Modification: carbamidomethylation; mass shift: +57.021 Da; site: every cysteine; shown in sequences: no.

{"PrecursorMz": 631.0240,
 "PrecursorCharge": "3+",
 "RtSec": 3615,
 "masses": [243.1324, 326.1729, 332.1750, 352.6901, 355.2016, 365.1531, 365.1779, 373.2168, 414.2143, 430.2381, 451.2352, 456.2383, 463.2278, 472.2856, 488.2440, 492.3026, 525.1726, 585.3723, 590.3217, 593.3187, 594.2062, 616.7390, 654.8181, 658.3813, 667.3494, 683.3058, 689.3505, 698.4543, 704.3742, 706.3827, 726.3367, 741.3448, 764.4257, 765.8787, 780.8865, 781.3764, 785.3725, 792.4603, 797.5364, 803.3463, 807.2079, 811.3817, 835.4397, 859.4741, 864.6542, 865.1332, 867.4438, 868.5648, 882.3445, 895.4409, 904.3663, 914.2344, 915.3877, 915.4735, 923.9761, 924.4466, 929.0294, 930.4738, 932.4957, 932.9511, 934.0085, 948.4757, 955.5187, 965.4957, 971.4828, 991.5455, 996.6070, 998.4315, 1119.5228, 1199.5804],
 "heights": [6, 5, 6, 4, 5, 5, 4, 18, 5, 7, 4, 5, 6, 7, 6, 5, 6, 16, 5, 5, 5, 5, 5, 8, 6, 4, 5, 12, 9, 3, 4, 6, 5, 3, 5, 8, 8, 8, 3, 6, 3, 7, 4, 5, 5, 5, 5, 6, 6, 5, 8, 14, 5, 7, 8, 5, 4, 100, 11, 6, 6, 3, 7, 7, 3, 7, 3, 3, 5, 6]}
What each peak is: y3 = 373.22, y4 = 472.29, y5 = 585.37, y6 = 698.45, y7 = 797.54, y8 = 868.56, y9 = 996.61, b3 = 326.17, b6 = 683.31, b8 = 895.44
Call: IDPENNVIQAVILVPTR [confident, 99%]
Modifications: none | Formula: C84H143N23O26 | Monoisotopic mass: 1890.0575 Da | Mass error: -3.9 ppm | Matched intensity: 15% | Bond coverage: 9 of 16 | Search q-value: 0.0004 | Neutral mass: 1890.050 Da

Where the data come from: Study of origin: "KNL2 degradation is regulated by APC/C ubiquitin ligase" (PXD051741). This sample is of Arabidopsis thaliana origin. Recorded for this sample: extract: IgG bead affinity purification, in-gel tryptic digest. The sample was digested using trypsin. Instrument = maXis.